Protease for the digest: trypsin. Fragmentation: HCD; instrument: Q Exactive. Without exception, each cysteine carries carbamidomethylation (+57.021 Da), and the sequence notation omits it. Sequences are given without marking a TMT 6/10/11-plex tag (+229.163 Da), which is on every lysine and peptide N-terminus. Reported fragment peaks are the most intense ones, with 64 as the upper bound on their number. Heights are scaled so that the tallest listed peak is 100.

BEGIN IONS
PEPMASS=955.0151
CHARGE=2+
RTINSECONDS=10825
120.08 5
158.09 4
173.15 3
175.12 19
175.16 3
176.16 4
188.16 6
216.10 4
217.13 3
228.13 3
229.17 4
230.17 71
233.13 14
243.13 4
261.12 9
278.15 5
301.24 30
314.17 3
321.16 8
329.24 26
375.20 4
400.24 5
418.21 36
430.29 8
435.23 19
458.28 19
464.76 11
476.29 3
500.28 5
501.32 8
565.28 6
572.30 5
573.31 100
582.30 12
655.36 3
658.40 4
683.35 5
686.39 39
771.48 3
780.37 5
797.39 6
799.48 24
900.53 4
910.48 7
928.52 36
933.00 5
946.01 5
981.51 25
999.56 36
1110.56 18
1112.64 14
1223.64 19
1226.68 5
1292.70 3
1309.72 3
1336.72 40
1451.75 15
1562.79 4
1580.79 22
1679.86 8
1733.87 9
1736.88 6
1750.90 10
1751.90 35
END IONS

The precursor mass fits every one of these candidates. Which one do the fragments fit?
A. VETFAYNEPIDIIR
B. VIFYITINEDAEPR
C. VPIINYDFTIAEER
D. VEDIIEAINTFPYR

The answer is D.

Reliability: 99%
Marked peaks:
175.12,y1
435.23,y3
582.30,y4
683.35,y5
797.39,y6
910.48,y7
981.51,y8
1110.56,y9
1223.64,y10
1336.72,y11
1451.75,y12
1580.79,y13
329.24,b1
458.28,b2
573.31,b3
686.39,b4
799.48,b5
928.52,b6
999.56,b7
1112.64,b8
1226.68,b9
158.09,y1-NH3
321.16,y2-NH3
418.21,y3-NH3
565.28,y4-NH3
780.37,y6-NH3
1562.79,y13-H2O
1309.72,b10-H2O
301.24,a1
430.29,a2
658.40,a4
771.48,a5
900.53,a6
946.01,precursor-H2O++
216.10,int(NT)
228.13,int(IN)
233.13,int(PY-CO)
243.13,int(IE)
261.12,int(PY)
314.17,int(IEA)
120.08,Imm-F
230.17,whole tag